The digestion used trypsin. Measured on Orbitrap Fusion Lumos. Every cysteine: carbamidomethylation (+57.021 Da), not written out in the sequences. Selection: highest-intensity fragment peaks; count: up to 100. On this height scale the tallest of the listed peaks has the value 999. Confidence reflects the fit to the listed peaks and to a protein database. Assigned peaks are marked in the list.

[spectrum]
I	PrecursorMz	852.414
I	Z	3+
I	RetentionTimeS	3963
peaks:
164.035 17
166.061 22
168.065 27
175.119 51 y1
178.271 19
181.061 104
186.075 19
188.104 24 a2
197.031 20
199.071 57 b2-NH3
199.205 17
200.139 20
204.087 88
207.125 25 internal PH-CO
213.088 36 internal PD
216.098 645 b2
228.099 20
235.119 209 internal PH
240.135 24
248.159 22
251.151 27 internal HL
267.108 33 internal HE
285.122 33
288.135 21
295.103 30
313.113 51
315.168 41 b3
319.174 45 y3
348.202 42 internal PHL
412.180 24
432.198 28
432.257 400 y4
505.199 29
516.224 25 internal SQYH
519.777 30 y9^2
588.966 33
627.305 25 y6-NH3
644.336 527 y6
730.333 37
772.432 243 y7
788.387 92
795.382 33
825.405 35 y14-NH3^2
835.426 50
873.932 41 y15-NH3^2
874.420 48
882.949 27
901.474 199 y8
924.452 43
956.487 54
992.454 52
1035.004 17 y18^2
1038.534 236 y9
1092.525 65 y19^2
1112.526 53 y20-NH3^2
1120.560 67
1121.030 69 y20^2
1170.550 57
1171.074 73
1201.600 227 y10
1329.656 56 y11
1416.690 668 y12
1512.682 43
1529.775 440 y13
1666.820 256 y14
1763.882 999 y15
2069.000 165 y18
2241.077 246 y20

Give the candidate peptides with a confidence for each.
SQVGDGTFPHLSQYHEKPDISGR
Probability correct: 0.99
Next best: nothing close

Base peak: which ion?
m/z 1763.882: y15, the last 15 residues (PHLSQYHEKPDISGR), charge 1+.

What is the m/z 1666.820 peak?
Peak at m/z 1666.820, assigned y14: the last 14 residues (HLSQYHEKPDISGR), charge 1+.

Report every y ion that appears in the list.
y1, y3, y4, y6, y7, y8, y9, y10, y11, y12, y13, y14, y15, y18, y19 and y20.

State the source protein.
Uncharacterized protein (g.11471, A0A1B6EPI9, Cuerna arida), residues 56 to 78.